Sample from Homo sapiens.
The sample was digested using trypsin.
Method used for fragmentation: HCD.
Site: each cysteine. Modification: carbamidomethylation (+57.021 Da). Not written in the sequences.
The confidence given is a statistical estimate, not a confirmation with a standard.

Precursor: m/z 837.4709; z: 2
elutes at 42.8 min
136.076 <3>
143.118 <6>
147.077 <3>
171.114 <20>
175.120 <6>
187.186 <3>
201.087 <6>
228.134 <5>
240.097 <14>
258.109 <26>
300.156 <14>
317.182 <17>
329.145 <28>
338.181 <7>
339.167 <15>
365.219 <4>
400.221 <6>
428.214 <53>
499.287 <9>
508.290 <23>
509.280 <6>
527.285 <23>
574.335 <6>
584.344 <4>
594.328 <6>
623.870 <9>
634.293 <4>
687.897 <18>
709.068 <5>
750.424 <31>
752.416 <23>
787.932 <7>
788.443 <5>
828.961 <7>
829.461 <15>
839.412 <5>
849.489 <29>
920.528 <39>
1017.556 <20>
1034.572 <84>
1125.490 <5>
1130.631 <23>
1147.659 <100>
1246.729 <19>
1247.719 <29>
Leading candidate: VAEQVLNAVNKGLYR
How sure: 0.99
Formula: C74H124N22O22 | Error: +0.7 ppm | Organism: Homo sapiens | Precursor neutral mass: 1672.927 Da | Stretches of unproven order: N10-K11, G12-L13
Peak identities: 136.076 immonium Y, 143.118 a2+, 171.114 b2+, 175.120 y1+, 201.087 internal-AE, 228.134 internal-QV, 240.097 internal-EQ-H2O, 258.109 internal-EQ, 300.156 b3+, 329.145 internal-AEQ, 338.181 y2+, 400.221 a4+, 428.214 b4+, 499.287 a5+, 508.290 y4+, 509.280 b5-H2O+, 527.285 b5+, 574.335 y10++, 623.870 y11++, 687.897 y12++, 750.424 y6+, 752.416 y13++, 787.932 y14++, 828.961 precursor-NH3++, 849.489 y7+, 920.528 y8+, 1017.556 y9-NH3+, 1034.572 y9+, 1130.631 y10-NH3+, 1147.659 y10+, 1246.729 y11+